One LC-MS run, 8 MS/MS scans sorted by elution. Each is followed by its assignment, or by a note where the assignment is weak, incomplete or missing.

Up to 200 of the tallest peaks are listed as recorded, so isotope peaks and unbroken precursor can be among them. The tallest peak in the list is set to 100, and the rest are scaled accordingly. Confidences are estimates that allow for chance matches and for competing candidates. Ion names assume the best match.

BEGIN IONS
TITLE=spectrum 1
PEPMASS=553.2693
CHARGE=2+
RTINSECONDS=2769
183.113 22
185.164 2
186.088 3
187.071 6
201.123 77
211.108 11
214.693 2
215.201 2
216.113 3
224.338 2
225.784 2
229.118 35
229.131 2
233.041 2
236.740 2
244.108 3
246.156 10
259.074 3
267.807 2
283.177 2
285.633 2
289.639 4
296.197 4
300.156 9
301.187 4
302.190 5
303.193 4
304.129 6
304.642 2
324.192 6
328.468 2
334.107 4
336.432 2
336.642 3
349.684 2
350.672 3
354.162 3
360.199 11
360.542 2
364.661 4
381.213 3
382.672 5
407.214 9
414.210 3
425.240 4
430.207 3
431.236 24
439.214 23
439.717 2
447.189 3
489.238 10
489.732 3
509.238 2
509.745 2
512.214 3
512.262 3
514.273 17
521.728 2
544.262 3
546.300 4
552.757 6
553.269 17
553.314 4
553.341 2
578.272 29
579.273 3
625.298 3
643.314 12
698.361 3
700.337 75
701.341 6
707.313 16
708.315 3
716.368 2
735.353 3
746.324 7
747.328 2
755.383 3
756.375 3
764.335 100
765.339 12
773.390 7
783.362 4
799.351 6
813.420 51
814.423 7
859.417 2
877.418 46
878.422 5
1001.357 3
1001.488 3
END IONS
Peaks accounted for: 186.09 -> AN internal; 187.07 -> GE internal; 201.12 -> a2; 211.11 -> b2-H2O; 229.12 -> b2; 229.13 -> y2-NH3; 246.16 -> y2; 289.64 -> y5^2; 300.16 -> LGE internal; 324.19 -> b3-H2O; 334.11 -> GEM[Oxidation] internal; 350.67 -> y7-CH4SO^2; 354.16 -> y6^2; 360.20 -> y3; 381.21 -> b4-H2O; 382.67 -> y7^2; 407.21 -> y8-CH4SO^2; 414.21 -> y4-NH3; 430.21 -> y8-H2O^2; 431.24 -> y4; 439.21 -> y8^2; 439.72 -> y8^2 isotope; 447.19 -> LGEM[Oxidation] internal; 514.27 -> y5-CH4SO; 544.26 -> precursor-H2O^2; 553.27 -> precursor^2; 578.27 -> y5; 579.27 -> y5 isotope; 643.31 -> y6-CH4SO; 700.34 -> y7-CH4SO; 701.34 -> y7-CH4SO isotope; 707.31 -> y6; 708.32 -> y6 isotope; 764.34 -> y7; 765.34 -> y7 isotope; 813.42 -> y8-CH4SO; 814.42 -> y8-CH4SO isotope; 877.42 -> y8; 878.42 -> y8 isotope
Match: EVLGEM[Oxidation]ANAR (confidence 99%)
Measured neutral mass: 1104.524 Da
Order not fixed by the main ion series: E1-V2, A9-R10

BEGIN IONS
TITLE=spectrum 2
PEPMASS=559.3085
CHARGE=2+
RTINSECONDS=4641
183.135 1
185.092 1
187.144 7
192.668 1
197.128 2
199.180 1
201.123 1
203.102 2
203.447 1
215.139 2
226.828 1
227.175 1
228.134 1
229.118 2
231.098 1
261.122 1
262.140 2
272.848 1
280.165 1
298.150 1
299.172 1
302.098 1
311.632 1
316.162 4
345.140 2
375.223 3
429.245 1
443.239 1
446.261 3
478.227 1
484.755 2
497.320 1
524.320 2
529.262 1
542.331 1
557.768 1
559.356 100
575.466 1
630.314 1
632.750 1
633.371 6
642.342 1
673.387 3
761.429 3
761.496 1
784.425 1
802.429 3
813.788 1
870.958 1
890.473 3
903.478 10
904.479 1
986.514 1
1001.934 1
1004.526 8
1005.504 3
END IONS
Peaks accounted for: 185.09 -> TT-H2O internal; 187.14 -> a2; 197.13 -> b2-H2O; 203.10 -> TT internal; 215.14 -> b2; 228.13 -> NL internal; 231.10 -> TE internal; 262.14 -> y2; 299.17 -> NLA internal; 345.14 -> TEN internal; 375.22 -> y3; 443.24 -> y8-H2O^2; 446.26 -> y4; 673.39 -> y6; 784.43 -> y7-H2O; 802.43 -> y7; 903.48 -> y8; 904.48 -> y8 isotope; 986.51 -> y9-H2O; 1004.53 -> y9
Match: ITTENLALDK (confidence 99%)
Measured neutral mass: 1116.602 Da
Order not fixed by the main ion series: N5-L6, D9-K10
Apparently also in the isolation window: LDEGAPYVVR/2 at m/z 559.80, with 229.12 -> b2; 633.37 -> y5; 761.43 -> y7; 890.47 -> y8; 1005.50 -> y9

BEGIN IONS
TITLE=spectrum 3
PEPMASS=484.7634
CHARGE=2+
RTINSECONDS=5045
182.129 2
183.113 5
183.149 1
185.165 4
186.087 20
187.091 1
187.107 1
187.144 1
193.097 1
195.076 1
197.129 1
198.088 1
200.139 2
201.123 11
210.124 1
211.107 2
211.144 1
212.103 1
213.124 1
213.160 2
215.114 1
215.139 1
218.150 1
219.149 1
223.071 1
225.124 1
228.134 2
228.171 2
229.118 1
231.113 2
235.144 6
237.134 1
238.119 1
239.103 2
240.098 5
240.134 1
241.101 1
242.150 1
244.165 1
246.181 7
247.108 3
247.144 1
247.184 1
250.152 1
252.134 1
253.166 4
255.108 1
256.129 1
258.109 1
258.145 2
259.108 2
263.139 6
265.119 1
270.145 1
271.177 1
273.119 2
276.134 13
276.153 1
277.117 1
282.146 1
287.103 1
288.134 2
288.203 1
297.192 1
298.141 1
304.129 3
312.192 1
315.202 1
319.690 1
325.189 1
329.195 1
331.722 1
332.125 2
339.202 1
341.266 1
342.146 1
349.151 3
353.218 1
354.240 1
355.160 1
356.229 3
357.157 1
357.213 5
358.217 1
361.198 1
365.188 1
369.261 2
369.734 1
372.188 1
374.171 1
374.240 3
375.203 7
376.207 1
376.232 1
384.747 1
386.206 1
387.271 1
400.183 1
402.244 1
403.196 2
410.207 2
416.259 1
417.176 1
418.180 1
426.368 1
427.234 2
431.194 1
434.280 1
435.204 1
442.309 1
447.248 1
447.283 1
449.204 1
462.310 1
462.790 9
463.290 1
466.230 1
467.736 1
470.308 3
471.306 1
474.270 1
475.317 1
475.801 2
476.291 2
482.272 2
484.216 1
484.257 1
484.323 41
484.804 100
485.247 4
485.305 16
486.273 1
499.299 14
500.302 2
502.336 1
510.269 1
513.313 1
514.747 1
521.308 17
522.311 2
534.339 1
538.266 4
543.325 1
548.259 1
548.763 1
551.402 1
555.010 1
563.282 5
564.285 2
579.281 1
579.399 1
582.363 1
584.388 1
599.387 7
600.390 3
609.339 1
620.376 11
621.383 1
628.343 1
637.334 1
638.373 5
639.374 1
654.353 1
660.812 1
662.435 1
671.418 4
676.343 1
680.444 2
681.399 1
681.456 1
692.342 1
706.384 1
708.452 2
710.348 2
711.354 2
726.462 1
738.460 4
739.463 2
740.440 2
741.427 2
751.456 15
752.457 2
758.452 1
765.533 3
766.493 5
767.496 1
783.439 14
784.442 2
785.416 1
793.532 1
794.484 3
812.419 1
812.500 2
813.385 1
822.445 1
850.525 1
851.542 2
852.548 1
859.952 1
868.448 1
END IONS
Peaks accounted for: 186.09 -> b2; 187.09 -> b2 isotope; 228.17 -> y2-H2O; 246.18 -> y2; 247.18 -> y2 isotope; 332.13 -> b3-NH3; 349.15 -> b3; 356.23 -> y3-H2O; 357.21 -> y3-NH3; 358.22 -> y3-NH3 isotope; 374.24 -> y3; 375.20 -> VFQ internal; 376.21 -> VFQ internal isotope; 410.21 -> YVF internal; 431.19 -> b4-NH3; 474.27 -> VFQV internal; 521.31 -> y4; 522.31 -> y4 isotope; 538.27 -> QYVF internal; 620.38 -> y5; 621.38 -> y5 isotope; 783.44 -> y6; 784.44 -> y6 isotope
Match: GQYVFQVK (confidence 99%)
Measured neutral mass: 967.512 Da
Order not fixed by the main ion series: G1-Q2, V7-K8
Apparently also in the isolation window: VIRPITIR/2 at m/z 484.32, with 213.16 -> b2; 288.20 -> y2; 369.26 -> b3; 502.34 -> y4; 579.40 -> b5; 599.39 -> y5; 680.44 -> b6; 793.53 -> b7

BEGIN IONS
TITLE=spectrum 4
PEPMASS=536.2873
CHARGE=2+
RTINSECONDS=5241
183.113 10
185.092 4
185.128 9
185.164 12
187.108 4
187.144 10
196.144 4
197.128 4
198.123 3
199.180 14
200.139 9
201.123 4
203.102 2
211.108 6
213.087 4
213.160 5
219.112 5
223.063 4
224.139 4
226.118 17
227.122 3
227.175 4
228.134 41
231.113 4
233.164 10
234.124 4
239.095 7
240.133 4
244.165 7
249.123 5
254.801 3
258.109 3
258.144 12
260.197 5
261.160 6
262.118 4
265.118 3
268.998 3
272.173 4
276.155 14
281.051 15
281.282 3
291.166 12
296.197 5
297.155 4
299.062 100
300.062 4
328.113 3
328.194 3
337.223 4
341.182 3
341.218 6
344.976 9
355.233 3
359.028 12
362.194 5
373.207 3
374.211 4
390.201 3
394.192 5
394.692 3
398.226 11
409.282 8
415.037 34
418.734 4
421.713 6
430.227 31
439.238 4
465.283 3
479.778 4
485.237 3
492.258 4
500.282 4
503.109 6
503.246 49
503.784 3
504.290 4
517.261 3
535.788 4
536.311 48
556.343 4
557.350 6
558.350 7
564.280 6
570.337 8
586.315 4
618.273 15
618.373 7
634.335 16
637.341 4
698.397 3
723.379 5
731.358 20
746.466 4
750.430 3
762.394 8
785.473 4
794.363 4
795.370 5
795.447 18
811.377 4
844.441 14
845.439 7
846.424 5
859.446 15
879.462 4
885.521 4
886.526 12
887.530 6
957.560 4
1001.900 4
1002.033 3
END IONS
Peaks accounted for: 187.11 -> y2-NH3; 200.14 -> a2; 211.11 -> b2-NH3; 228.13 -> b2; 291.17 -> y3; 328.11 -> DPD internal; 341.22 -> b3; 485.24 -> y5-H2O; 503.25 -> y5; 618.27 -> y6; 731.36 -> y7; 844.44 -> y8; 845.44 -> y8 isotope
Match: LNIIDPDSGK (confidence 99%)
Measured neutral mass: 1070.560 Da
Order not fixed by the main ion series: L1-N2, P6-D7, S8-K10

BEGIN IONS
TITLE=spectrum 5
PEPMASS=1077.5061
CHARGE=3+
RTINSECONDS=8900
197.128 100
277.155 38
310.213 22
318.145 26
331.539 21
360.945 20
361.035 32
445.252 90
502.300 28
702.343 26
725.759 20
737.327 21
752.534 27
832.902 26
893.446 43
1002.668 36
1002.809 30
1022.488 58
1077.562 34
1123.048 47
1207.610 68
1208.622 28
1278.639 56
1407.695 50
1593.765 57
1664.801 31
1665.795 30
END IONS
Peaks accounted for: 197.13 -> PV internal; 277.16 -> LY internal; 310.21 -> PVL internal; 318.15 -> b3; 445.25 -> y4; 702.34 -> PVLYND internal; 832.90 -> y15^2; 893.45 -> y8; 1022.49 -> y9; 1207.61 -> y11; 1208.62 -> y11 isotope; 1278.64 -> y12; 1407.70 -> y13; 1593.77 -> y14; 1664.80 -> y15; 1665.80 -> y15 isotope
Match: GYPVLYNDPAM[Oxidation]TDLAWEAGKEYLGDGNVR (confidence 90%)
Measured neutral mass: 3229.496 Da
Order not fixed by the main ion series: G1-P3, V4-L14, G19-K20, Y22-D25, G26-R29

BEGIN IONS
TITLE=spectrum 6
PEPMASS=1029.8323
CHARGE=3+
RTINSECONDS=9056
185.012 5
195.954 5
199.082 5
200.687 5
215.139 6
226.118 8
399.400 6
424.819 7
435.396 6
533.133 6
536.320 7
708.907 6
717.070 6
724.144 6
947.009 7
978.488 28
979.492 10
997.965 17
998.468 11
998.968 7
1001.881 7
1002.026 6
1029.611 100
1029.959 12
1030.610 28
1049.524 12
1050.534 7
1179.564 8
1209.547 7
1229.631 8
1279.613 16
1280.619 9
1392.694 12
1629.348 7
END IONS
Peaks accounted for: 215.14 -> b2; 536.32 -> y4; 978.49 -> y8; 979.49 -> y8 isotope; 1049.52 -> y9; 1050.53 -> y9 isotope; 1279.61 -> y11; 1280.62 -> y11 isotope; 1392.69 -> y12
Match: TIM[Oxidation]GGIHSTFM[Oxidation]YPQVLTEAPETDYVVR (confidence 60%)
Measured neutral mass: 3086.475 Da

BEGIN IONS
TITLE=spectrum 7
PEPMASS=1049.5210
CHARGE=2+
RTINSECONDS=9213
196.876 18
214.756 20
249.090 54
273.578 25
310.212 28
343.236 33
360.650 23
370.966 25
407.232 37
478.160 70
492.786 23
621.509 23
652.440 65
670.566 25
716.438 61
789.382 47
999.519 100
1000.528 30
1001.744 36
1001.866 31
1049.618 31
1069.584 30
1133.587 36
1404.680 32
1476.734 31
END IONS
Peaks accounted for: 789.38 -> y8; 999.52 -> y10; 1000.53 -> y10 isotope; 1404.68 -> y13
Match: FLFSGAAQYNPIGNLSGGER (confidence 60%)
Measured neutral mass: 2097.027 Da
Apparently also in the isolation window: M[Oxidation]TNDIFDISDNTPLVLM[Oxidation]K/2 at m/z 1050.00, with 249.09 -> b2; 407.23 -> y3; 478.16 -> b4; 716.44 -> y6; 1133.59 -> y10

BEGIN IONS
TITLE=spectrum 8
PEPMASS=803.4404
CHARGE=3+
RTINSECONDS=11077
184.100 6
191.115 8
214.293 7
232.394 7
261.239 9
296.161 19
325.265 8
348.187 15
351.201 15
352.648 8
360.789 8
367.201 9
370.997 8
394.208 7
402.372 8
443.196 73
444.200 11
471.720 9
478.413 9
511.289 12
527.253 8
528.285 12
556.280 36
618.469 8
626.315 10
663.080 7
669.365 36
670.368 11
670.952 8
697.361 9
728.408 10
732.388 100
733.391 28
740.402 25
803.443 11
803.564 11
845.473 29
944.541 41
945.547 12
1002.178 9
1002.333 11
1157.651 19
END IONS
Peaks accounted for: 296.16 -> b3; 348.19 -> y4; 443.20 -> b4; 444.20 -> b4 isotope; 511.29 -> PSLGGV internal; 528.29 -> a5; 556.28 -> b5; 669.37 -> b6; 670.37 -> b6 isotope; 732.39 -> y8; 733.39 -> y8 isotope; 740.40 -> b7; 803.44 -> precursor^3; 845.47 -> y9; 944.54 -> y10; 945.55 -> y10 isotope; 1157.65 -> y13
Match: [Gln->pyro-Glu]-QALM[Oxidation]LLAVDPSLGGVVIPSTVGSGK (confidence 90%)
Measured neutral mass: 2407.299 Da
Order not fixed by the main ion series: Q1-L3, V8-L12, G13-V15, P18-V21, G22-K25

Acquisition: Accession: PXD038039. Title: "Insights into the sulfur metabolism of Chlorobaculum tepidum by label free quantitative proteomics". Material from Chlorobaculum tepidum TLS was analysed. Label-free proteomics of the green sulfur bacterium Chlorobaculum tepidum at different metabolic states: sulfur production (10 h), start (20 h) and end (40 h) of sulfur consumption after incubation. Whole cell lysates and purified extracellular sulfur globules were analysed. The sample: material: whole cell lysate; time: 40 hours post incubation. Proteins were digested with trypsin. Frag. method: HCD.